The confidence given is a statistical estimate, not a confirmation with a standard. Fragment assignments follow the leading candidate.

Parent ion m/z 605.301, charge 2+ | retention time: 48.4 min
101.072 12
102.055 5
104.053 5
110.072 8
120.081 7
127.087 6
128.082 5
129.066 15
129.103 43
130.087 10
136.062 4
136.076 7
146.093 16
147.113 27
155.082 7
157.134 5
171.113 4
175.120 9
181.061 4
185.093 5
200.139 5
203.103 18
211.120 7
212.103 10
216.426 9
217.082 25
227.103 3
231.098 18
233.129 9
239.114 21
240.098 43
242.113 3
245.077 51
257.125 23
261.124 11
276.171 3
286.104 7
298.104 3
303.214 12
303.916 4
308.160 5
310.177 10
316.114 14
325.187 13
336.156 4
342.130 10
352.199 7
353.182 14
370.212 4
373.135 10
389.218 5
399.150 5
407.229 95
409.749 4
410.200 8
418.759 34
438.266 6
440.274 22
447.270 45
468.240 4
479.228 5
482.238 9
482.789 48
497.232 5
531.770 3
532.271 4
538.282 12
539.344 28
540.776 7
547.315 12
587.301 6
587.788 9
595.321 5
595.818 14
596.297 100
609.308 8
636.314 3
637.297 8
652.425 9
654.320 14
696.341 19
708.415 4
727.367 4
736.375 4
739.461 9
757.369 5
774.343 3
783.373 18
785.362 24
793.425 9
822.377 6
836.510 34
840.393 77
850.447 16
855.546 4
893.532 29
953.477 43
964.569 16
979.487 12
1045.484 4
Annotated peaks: y(1) (147.113), y(2) (310.177), y(3) (407.229), y(5) (609.308), y(6) (696.341), y(7) (783.373), y(8) (840.393), y(9) (953.477), b(2) (257.125), b(3) (370.212), y(1)-18 (129.103), y(1)-17 (130.087), y(3)-18 (389.218), y(8)-18 (822.377), y(9)-18^2 (468.240), y(10)-18^2 (532.271), b(2)-18 (239.114), b(2)-17 (240.098), b(3)-18 (352.199), b(3)-17 (353.182), b(4)-17 (410.200), b(5)-17 (497.232), b(7)-18 (654.320), b(8)-18 (785.362), b(10)-18 (1045.484), a(1) (101.072), parent-18^2 (596.297), int IG (171.113), int PY-28 (233.129), int PY (261.124), Imm-M (104.053), Imm-Y (136.076)
Assignment: QQIGSSAMPYK (99%)
Intensity explained: 47%
Organism: Mus musculus
Further peaks fit a co-eluting peptide: TEEGPTLSYGR (2+, m/z 605.29): y(1) (175.120), b(2) (231.098), y(4) (482.238), y(5) (595.321), y(7) (793.425), y(8) (850.447), y(9) (979.487)

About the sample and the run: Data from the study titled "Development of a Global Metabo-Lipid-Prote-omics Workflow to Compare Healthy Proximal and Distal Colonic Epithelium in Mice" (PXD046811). The analysed material came from Mus musculus. Recorded for this sample: genotype: wild type; health: healthy. Digestion: trypsin. Spectra were recorded on Q Exactive HF-X using HCD fragmentation.